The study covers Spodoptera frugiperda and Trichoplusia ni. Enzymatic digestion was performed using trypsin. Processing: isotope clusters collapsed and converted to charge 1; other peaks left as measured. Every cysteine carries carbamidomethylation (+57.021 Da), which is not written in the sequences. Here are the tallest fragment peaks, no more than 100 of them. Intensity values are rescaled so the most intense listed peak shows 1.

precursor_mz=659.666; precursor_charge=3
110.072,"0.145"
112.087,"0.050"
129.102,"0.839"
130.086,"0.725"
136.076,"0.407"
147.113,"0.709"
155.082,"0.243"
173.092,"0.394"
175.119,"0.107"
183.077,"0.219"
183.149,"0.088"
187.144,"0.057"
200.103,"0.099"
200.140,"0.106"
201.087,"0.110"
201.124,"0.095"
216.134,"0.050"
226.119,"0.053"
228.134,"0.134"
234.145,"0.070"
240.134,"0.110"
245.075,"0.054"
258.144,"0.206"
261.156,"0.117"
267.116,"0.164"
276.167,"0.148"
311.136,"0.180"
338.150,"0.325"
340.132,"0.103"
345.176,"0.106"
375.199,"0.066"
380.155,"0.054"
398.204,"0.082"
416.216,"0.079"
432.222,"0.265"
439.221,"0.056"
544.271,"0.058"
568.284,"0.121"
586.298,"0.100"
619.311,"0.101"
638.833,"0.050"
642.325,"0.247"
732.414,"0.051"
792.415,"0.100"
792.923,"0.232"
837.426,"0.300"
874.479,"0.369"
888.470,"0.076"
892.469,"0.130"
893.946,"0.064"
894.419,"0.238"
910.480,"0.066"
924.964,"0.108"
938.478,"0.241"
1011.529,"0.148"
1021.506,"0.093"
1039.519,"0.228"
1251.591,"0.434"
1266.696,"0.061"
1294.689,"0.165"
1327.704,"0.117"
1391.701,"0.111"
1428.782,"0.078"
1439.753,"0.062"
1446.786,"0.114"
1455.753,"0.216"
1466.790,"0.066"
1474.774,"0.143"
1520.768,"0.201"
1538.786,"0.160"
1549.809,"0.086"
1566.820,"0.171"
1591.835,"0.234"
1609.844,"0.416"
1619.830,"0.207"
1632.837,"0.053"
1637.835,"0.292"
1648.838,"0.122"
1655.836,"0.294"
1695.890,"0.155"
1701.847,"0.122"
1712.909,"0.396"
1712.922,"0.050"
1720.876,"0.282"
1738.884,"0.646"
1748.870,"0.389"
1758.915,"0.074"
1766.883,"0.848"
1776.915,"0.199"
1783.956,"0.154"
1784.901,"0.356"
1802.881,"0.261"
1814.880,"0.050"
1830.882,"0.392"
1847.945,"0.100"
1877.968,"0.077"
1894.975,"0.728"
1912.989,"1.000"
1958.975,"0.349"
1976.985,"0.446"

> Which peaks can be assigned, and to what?
immonium R-NH3 (112.09); y1-H2O (129.10); y1-NH3 (130.09); immonium Y (136.08); y1 (147.11); a2 (173.09); b2-H2O (183.08); b2 (201.09); y2-H2O (258.14); b3-H2O (311.14); y3 (439.22); b5-H2O (568.28); b5 (586.30); y5-CH4SO (619.31); y7-CH4SO (874.48); b8-H2O (892.47); b8 (910.48); y7 (938.48); a9 (1011.53); b9-H2O (1021.51); b9 (1039.52); a11 (1266.70); b11 (1294.69); y11-CH4SO (1327.70); y11 (1391.70); b13-CH4SO (1474.77); b13-H2O (1520.77); b13 (1538.79); b14-CH4SO (1637.84); y13 (1648.84); b14 (1701.85); y14-CH4SO (1712.91); y14-H2O (1758.92); b15-CH4SO (1766.88); y14 (1776.92); y15-CH4SO (1783.96); a15 (1802.88); b15 (1830.88); y15 (1847.95); prec (1976.99)

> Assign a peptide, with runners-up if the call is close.
EAQTRPINEVRPM[Oxidation]YEK [99%]

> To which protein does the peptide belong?
Protein suppressor of forked (LOC118280369, A0A9R0DJ45, Spodoptera frugiperda), residues 40 to 55; the same sequence is also encoded elsewhere (other genes: 1).

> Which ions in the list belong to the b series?
b2, b5, b8, b9, b11, b13, b14 and b15.

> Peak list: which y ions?
y1, y3, y7, y11, y13, y14 and y15.